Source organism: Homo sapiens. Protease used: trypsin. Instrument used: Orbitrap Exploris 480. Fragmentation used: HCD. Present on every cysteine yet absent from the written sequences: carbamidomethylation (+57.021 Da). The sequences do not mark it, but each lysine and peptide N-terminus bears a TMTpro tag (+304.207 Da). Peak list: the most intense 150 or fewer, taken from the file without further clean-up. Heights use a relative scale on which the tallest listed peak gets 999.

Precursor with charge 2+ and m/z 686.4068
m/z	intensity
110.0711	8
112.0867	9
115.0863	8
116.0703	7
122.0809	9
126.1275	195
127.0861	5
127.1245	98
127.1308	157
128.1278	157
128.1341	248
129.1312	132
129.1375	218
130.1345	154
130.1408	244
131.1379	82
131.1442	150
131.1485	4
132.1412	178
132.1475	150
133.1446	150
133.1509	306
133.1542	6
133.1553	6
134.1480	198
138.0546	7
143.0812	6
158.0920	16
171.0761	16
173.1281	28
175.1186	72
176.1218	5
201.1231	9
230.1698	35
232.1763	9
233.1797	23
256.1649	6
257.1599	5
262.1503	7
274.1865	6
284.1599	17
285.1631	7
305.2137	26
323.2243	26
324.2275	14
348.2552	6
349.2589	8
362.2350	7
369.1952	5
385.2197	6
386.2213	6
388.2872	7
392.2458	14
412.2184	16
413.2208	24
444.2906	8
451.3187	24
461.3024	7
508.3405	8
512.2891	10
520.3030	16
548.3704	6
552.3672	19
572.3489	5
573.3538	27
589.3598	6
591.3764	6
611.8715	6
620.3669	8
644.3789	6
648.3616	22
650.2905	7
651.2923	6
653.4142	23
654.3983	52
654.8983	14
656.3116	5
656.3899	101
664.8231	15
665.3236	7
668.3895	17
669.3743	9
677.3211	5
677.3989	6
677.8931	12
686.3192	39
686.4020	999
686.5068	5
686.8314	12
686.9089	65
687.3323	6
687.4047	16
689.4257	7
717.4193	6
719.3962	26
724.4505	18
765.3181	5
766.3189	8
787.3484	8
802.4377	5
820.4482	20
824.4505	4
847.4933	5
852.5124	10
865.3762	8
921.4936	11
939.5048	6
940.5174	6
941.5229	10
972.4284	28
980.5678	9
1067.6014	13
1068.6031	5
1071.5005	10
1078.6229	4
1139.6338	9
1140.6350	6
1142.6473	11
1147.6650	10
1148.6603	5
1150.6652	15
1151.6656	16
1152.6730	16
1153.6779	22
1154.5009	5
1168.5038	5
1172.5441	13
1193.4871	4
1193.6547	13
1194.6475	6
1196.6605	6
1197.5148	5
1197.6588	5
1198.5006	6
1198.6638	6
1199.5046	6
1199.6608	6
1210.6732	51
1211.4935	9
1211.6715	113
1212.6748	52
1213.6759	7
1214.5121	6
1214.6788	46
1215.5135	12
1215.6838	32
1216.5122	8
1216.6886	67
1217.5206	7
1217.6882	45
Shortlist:
#1 SQQATTK (high, 99%)
Modified residues: only the fixed ones; Monoisotopic mass: 1370.8015 Da; Precursor mass error: -1.8 ppm; Bonds covered: 6 of 6; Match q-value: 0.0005; Protein match: Tenascin (TNC, P24821); Protein positions: 943-949; Organism: Homo sapiens; Residues whose order the peaks leave open: none
What each peak is: 451.3187 y1; 552.3672 y2; 653.4142 y3; 724.4505 y4; 852.5124 y5; 980.5678 y6; 392.2458 b1; 520.3030 b2; 648.3616 b3; 719.3962 b4; 820.4482 b5; 921.4936 b6; 802.4377 b5-H2O; 620.3669 a3; 677.3989 precursor-H2O²⁺; 677.8931 precursor-NH3²⁺; 686.4020 precursor²⁺; 305.2137 tag ion; 126.1275 reporter; 127.1245 reporter; 127.1308 reporter; 128.1278 reporter; 128.1341 reporter; 129.1312 reporter; 129.1375 reporter; 130.1345 reporter; 130.1408 reporter; 131.1379 reporter; 131.1442 reporter; 131.1485 reporter; 132.1412 reporter; 132.1475 reporter; 133.1446 reporter; 133.1509 reporter; 133.1542 reporter; 133.1553 reporter; 134.1480 reporter; 686.9089 precursor²⁺ isotope; 687.4047 precursor²⁺ 2nd isotope